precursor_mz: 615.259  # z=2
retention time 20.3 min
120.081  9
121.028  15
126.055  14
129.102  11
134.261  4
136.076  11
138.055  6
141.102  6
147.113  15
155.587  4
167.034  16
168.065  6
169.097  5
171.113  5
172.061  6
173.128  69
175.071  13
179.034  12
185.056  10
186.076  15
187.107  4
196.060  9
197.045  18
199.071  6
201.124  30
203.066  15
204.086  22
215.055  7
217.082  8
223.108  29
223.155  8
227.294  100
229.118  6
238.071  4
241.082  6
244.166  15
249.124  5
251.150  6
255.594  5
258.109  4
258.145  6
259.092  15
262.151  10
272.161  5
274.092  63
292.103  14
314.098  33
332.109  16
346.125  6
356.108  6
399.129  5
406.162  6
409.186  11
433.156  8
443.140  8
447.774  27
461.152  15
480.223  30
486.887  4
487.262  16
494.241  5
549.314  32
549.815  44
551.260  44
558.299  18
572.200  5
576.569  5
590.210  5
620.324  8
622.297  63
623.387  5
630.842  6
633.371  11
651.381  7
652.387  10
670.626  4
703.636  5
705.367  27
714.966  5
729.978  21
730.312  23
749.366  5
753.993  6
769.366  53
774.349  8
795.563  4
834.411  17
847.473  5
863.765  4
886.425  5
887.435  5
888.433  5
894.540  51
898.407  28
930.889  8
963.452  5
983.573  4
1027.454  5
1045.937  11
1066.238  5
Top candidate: N(+0.98)SEEFAAAM(+15.99)SR, firm, 99%
Cleavages seen: 8 of 10; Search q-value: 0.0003; Protein match: Apolipoprotein B-100 (APOB, P04114); Protein's organism: Homo sapiens; Residues whose order the peaks leave open: N1-S2, S10-R11
Peaks accounted for: 622.297 -> y6 | 769.366 -> y7 | 551.260 -> y5 | 314.098 -> b3-18 | 480.223 -> y4 | 898.407 -> y8 | 705.367 -> y7-64 | 558.299 -> y6-64 | 834.411 -> y8-64 | 332.109 -> b3 | 487.262 -> y5-64 | 461.152 -> b4 | 203.066 -> b2 | 175.071 -> a2 | 409.186 -> y3 | 185.056 -> b2-18 | 262.151 -> y2 | 120.081 -> imm. F | 433.156 -> a4 | 443.140 -> b4-18 | 406.162 -> internal-EEF | 346.125 -> internal-SEE | 590.210 -> b5-18 | 963.452 -> y9-64 | 1027.454 -> y9

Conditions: organism=Homo sapiens. The proteins had been digested by trypsin. The spectra come from Orbitrap Exploris 480, and fragmentation was by HCD.